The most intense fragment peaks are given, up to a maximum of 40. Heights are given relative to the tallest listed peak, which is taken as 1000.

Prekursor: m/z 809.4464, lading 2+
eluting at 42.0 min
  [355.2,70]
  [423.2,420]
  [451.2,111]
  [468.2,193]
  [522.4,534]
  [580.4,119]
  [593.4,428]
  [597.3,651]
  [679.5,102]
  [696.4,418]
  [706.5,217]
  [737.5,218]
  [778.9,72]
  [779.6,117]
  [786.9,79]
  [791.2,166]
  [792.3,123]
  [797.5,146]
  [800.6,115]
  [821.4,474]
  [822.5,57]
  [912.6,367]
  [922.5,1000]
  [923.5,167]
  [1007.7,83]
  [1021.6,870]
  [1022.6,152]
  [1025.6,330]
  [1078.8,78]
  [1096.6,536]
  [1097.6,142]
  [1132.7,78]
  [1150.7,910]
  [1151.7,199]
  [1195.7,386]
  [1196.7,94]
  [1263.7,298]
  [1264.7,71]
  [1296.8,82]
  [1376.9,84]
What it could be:
1. (+57.02)-SPLLEVTDLAVTFR (prob. 90%)
Molecular formula: C73H120N18O23
Monoisotopic mass: 1616.8774 Da
Intensity explained: 95%
Bonds covered: 12 of 13
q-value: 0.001
Protein's organism: Mycobacterium tuberculosis
Precursor neutral mass: 1616.878 Da
Annotation: {"922.5": "y8", "1150.7": "y10", "1021.6": "y9", "597.3": "b5", "1096.6": "b10", "522.4": "y4", "821.4": "y7", "593.4": "y5", "423.2": "y3", "696.4": "b6", "1195.7": "b11", "912.6": "b8", "1025.6": "b9", "1263.7": "y11", "737.5": "y13²⁺", "706.5": "y6", "1151.7": "y10 13C", "468.2": "b4", "923.5": "y8 13C", "1022.6": "y9 13C", "797.5": "b7", "1097.6": "b10 13C", "580.4": "b5-NH3", "779.6": "b7-H2O", "800.6": "parent-H2O²⁺", "451.2": "b4-NH3", "1196.7": "b11 13C", "1376.9": "y12", "1007.7": "b9-H2O", "1296.8": "b12", "1078.8": "b10-H2O", "1132.7": "y10-H2O", "1264.7": "y11 13C", "355.2": "b3", "822.5": "y7 13C"}

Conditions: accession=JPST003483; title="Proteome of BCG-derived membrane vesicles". Origin (species): Mycobacterium tuberculosis variant bovis BCG. The proteomes of membrane vesicles (extracellular vesicles) from Mycobacterium bovis BCG were compared between two culture conditions: static culture in Sauton's medium, used for vaccine production, and planktonic culture in Mueller-Hinton II broth. Two samples came from each condition. The sample: strain: BCG; material: membrane vesicles; extract: SDS-PAGE in-gel tryptic digest. Digested with trypsin. Analysis was carried out on LTQ Orbitrap Velos Pro. Fragment tolerance: 0.5 m/z.